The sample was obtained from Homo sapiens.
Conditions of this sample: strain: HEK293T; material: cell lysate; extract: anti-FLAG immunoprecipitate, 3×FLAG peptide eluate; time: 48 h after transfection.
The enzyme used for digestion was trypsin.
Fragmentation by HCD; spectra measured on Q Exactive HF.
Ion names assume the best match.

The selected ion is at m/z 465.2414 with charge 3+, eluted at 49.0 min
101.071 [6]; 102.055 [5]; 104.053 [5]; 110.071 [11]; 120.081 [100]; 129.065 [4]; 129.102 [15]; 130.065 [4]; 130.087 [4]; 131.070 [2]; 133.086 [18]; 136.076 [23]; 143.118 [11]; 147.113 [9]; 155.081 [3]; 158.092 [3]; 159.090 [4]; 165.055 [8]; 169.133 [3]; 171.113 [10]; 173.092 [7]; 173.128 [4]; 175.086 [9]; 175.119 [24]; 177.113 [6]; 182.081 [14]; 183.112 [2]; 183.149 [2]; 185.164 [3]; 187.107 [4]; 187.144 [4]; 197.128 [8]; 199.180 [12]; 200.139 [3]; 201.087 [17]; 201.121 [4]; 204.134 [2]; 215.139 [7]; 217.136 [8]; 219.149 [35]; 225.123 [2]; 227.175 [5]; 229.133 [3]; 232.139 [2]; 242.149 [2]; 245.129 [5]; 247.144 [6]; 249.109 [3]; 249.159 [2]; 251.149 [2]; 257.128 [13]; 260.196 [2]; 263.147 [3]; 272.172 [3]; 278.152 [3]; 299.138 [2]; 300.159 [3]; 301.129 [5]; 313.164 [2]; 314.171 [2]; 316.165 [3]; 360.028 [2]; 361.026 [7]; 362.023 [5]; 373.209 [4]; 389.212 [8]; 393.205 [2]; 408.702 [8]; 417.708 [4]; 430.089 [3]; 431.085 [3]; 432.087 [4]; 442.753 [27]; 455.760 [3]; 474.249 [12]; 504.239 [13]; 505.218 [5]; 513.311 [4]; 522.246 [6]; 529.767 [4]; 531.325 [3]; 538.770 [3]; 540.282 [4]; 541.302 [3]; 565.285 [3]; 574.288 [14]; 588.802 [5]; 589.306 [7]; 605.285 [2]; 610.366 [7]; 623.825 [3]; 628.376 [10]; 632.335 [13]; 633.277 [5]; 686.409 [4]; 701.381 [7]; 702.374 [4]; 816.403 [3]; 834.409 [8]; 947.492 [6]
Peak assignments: 102.055: Imm-E; 120.081: Imm-F; 158.092: y1-NH3+; 159.090: Imm-W; 175.119: y1+; 219.149: a2+; 229.133: b2-H2O+; 247.144: b2+; 314.171: int. AEL; 389.212: y3+; 408.702: y6-H2O++; 417.708: y6++; 474.249: y7++; 504.239: y4+; 529.767: y8-H2O++; 538.770: y8++; 565.285: y9-H2O++; 574.288: y9++; 623.825: y10++; 632.335: y5+; 816.403: y6-H2O+; 834.409: y6+; 947.492: y7+
Top hit: FVAELW[+15.9949]KDVDR
Chance of being right: 90%
Molecular formula: C64H96N16O19 | Calculated mass: 1392.7038 Da | Precursor mass error: -1.0 ppm | Matched intensity: 39% | Bonds covered: 9 of 10 | Protein's organism: Homo sapiens | Residues the ladder does not order: V9-D10